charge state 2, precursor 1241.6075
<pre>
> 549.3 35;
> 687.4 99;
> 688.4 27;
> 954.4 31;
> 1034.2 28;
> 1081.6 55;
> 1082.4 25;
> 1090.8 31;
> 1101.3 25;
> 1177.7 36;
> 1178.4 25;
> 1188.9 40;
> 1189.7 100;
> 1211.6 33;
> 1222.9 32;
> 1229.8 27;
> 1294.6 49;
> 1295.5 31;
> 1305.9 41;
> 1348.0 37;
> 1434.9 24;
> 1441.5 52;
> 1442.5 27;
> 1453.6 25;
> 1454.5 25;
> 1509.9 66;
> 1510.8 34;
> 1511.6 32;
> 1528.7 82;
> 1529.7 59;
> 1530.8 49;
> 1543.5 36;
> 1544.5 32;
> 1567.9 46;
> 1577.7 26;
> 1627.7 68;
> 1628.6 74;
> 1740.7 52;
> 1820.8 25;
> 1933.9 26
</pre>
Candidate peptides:
#1 TAEGQAALIVSFMEDDAALSDSIK (prob. 90%)
Chemical formula: C106H172N26O40S
Intensity explained: 37%
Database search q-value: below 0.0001
Taxon: Eubacterium limosum
Observed mass: 2481.200 Da
Labelled peaks: y5 at 549.3, b10 at 954.4, y12 at 1294.6, y12 isotope at 1295.5, y13 at 1441.5, y13 isotope at 1442.5, y14 at 1528.7, y14 isotope at 1529.7, y15 at 1627.7, y15 isotope at 1628.6, y16 at 1740.7, b18 at 1820.8, b19 at 1933.9

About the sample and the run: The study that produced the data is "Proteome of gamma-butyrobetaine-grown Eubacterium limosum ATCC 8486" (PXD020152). Organism of origin: Eubacterium limosum. The sample: strain: ATCC 8486; genome: CP019962.1; material: cells; treatment: gamma-butyrobetaine as growth substrate; dose: 50 mM; medium: defined anaerobic low salt medium. The peptides result from digestion with trypsin. The peptides were measured on Orbitrap Fusion. Fragment masses are of low resolution, good to about 0.5 m/z.